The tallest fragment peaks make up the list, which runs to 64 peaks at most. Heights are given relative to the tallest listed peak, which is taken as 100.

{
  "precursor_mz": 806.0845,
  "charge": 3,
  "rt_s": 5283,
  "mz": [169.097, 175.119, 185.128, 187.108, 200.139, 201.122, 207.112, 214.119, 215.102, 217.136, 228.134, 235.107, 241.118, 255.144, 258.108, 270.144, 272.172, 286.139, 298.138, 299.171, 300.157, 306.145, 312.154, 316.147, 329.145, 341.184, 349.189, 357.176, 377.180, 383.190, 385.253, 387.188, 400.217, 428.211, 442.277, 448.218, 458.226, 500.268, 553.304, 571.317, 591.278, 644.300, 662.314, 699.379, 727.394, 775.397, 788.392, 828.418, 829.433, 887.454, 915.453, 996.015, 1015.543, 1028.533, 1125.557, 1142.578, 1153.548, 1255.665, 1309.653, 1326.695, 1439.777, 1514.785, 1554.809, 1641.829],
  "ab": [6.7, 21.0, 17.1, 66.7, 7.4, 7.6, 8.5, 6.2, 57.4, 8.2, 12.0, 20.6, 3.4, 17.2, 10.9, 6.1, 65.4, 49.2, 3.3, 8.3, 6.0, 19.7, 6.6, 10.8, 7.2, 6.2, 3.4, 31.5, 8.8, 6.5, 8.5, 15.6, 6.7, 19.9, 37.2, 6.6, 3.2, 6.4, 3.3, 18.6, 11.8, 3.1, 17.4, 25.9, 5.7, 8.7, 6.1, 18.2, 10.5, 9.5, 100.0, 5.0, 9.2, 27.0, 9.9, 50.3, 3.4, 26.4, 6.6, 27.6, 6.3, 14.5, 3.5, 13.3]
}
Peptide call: DIAAAYGISDIALNISEQEGLPR
Estimated probability: 99%
Not ruled out: none
Elemental formula: C105H170N28O37 | Theoretical neutral mass: 2415.2282 Da | Precursor error: +1.4 ppm | Bond coverage: 17 of 22 | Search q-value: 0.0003
Identified fragments: y8 = 915.453, y2 = 272.172, y10 = 1142.578, y4 = 442.277, y12 = 1326.695, y9 = 1028.533, y11 = 1255.665, y6 = 699.379, y1 = 175.119, int AY = 235.107, int QEGL = 428.211, int AAY = 306.145, y5 = 571.317, y7 = 828.418, b7 = 662.314, y2-NH3 = 255.144, int IA = 185.128, int SDIA = 387.188, y15 = 1641.829, int LN = 228.134, int EQ = 258.108, y10-NH3 = 1125.557, int AAAY = 377.180, b8 = 775.397, int AY-CO = 207.112, y3 = 385.253, int ALN = 299.171, a2 = 201.122, int LN-CO = 200.139, y12-NH3 = 1309.653, y13 = 1439.777, y6-H2O++ = 341.184, int AAA = 214.119, b3 = 300.157, y14 = 1554.809, y5-H2O = 553.304, y8++ = 458.226, b7-H2O = 644.300

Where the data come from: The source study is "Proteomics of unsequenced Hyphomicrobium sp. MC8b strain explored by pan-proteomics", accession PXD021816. Origin (species): Hyphomicrobium sp. MC8b. Sample conditions: strain: MC8b; material: cells; medium: mineral minimal medium; time: exponential phase; genome: PRJEB40967. The protease here was trypsin. Data were collected on Q Exactive HF.